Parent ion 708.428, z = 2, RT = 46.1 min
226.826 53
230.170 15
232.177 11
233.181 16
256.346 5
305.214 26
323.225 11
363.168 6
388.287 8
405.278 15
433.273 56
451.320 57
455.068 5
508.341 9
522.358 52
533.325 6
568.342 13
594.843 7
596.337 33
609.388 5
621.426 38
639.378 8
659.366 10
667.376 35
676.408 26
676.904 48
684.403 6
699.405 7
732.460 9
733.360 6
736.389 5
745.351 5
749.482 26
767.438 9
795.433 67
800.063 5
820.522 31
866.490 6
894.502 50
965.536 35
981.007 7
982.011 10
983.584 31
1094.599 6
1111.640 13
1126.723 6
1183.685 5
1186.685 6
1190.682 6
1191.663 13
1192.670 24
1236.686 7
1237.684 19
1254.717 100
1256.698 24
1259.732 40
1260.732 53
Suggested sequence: (tmtpro)-QYAQVAK(tmtpro)
Assignment confidence: 99%
Chemical formula: C52[13C]14H108N12[15N]4O17; Explained intensity: 49%; Backbone bonds with an ion: 6 of 6; From protein: Biopterin-dependent aromatic amino acid hydroxylase family profile domain-containing protein (Bd3537, Q6MHK4); Neutral mass: 1414.841 Da
Assigned peaks: 305.214 tag ion, 363.168 internal YAQ, 405.278 a1, 433.273 b1, 451.320 y1, 522.358 y2, 568.342 a2, 596.337 b2, 621.426 y3, 639.378 a3, 667.376 b3, 732.460 y4-NH3, 749.482 y4, 767.438 a4, 795.433 b4, 820.522 y5, 894.502 b5, 965.536 b6, 983.584 y6

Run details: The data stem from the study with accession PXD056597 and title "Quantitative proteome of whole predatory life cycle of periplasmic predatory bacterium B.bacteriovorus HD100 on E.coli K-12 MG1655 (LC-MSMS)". The sample comes from Bdellovibrio bacteriovorus HD100. Experimental condition: strain: HD100 and K-12 MG1655; material: cell pellet; genotype: wild type; medium: Ca/HEPES buffer. enzyme=trypsin. The data come from Orbitrap Fusion Lumos.